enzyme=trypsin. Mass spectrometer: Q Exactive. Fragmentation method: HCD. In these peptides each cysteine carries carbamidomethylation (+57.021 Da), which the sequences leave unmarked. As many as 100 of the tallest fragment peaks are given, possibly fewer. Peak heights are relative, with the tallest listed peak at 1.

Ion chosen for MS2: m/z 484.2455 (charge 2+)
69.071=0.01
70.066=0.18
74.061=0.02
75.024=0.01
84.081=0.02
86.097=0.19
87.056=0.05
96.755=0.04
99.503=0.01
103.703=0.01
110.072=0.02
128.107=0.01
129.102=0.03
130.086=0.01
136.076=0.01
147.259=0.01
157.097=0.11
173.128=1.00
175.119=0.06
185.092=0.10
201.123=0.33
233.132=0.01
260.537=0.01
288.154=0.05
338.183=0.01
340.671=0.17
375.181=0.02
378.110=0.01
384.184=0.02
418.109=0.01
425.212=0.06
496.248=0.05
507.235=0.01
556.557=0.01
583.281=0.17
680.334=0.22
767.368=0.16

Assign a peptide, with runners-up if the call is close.
SLSSPSFSR (prob. 99%)

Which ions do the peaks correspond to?
ion	m/z
immonium P	70.07
immonium L/I	86.10
int(SP-CO)	157.10
a2	173.13
y1	175.12
int(SP)	185.09
b2	201.12
b3	288.15
y6^2+	340.67
b4	375.18
y7^2+	384.18
y4	496.25
y6	680.33
y7	767.37